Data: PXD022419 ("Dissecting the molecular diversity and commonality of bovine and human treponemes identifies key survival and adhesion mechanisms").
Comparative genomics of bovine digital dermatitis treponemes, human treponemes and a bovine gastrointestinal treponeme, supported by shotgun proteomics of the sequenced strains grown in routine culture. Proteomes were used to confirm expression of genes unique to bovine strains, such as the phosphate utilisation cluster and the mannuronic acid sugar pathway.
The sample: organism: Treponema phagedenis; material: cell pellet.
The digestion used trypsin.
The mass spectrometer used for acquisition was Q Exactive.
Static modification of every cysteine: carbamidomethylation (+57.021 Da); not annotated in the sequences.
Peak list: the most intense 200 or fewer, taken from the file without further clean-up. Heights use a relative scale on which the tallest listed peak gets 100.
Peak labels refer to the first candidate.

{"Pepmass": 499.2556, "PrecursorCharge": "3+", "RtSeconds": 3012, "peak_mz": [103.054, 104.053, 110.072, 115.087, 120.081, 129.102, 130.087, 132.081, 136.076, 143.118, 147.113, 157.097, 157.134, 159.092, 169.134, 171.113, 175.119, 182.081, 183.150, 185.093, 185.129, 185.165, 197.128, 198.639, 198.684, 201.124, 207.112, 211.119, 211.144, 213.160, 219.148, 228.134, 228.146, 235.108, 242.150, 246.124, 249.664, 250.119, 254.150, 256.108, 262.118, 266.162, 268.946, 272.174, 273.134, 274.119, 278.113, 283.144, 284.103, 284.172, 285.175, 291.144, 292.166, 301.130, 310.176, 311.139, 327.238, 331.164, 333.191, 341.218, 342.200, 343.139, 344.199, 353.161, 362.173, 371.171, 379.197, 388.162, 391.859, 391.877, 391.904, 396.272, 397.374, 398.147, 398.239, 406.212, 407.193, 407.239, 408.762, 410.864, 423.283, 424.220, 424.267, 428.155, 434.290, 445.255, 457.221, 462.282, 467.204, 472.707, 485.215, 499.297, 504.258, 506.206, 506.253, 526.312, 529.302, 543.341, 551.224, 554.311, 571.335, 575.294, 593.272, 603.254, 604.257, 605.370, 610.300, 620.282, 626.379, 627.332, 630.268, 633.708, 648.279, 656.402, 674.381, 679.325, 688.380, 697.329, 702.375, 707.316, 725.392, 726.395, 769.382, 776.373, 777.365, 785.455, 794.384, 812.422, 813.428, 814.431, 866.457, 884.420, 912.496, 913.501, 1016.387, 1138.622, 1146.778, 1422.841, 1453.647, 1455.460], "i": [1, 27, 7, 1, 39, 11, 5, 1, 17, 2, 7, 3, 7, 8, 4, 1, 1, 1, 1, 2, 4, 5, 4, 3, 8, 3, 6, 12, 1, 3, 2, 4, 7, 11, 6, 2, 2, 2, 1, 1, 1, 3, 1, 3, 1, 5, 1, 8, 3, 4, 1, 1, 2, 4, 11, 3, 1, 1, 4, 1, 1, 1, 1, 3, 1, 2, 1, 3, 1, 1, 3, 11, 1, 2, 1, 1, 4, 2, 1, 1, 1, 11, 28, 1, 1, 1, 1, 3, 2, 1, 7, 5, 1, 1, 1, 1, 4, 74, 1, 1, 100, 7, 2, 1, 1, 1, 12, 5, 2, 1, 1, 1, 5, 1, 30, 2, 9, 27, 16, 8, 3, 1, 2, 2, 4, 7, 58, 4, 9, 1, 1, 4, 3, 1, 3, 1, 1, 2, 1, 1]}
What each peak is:
571.34 b5
543.34 a5
794.38 y6
120.08 immonium F
674.38 a6
424.27 b4
104.05 immonium M
697.33 y5
136.08 immonium Y
702.38 b6
610.30 y4
211.12 b2-NH3
424.22 y3
310.18 y2
129.10 y1-H2O
396.27 a4
159.09 immonium W
147.11 y1
485.22 int(PSWN)
228.15 b2
648.28 int(PSWNY)
130.09 y1-NH3
274.12 int(SW)
197.13 int(PV)
301.13 int(WN)
407.19 y3-NH3
169.13 int(PV-CO)
353.16 int(PSW-H2O)
157.10 int(PS-CO)
388.16 int(SWN)
185.09 int(PS)
776.37 y6-H2O
679.33 y5-H2O
246.12 int(SW-CO)
407.24 b4-NH3
371.17 int(PSW)
292.17 y2-H2O
593.27 y4-NH3
250.12 int(NY-CO)
551.22 int(SWNY)
554.31 b5-NH3
256.11 int(SW-H2O)
278.11 int(NY)
406.21 y3-H2O
273.13 int(WN-CO)
344.20 int(PVF)
Hits:
* ARPVFMPSWNYK - 99%
Mods: none; Calculated mass: 1494.7442 Da; Precursor error: +0.5 ppm; Intensity explained: 70%; Cleavages seen: 9 of 11; Observed mass: 1494.745 Da
Likely also present: LAGILNVSVNDIHK [z=3] - b2 185.13, b3 242.15, y2 284.17, y6 725.39, y7 812.42, y10 1138.62